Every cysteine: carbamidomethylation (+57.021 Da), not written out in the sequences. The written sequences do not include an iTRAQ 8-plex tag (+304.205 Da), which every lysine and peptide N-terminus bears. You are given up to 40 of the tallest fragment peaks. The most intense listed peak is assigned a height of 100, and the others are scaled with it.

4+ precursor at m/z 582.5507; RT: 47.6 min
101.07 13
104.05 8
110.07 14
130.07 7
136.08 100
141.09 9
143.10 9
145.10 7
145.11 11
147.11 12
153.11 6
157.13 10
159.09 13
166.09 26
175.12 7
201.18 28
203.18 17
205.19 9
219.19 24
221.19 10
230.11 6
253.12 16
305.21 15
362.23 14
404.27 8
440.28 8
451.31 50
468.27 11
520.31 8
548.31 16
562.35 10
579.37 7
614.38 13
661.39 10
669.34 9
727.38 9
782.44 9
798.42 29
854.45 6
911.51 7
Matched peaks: 451.31: y1, 579.37: y2, 362.23: b1, 548.31: b2, 661.39: b3, 562.35: y2-NH3, 520.31: a2, 101.07: immonium Q, 104.05: immonium M, 136.08: immonium Y, 159.09: immonium W, 305.21: intact tag
Assignment: GWLQTQAM(ox)SDFYQK (low, 55%)

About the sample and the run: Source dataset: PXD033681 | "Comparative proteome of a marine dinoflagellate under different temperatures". Biological source: Prorocentrum donghaiense. The study asks how temperature changes the proteome of the marine dinoflagellate Prorocentrum donghaiense. Cultures were acclimated semi-continuously at 19, 22, 25 and 28 °C, and two biological replicates per temperature were combined in one iTRAQ 8-plex set that was fractionated before LC-MS/MS. Protease: trypsin. The peptide ions were fragmented by HCD; the mass spectrometer was Q Exactive.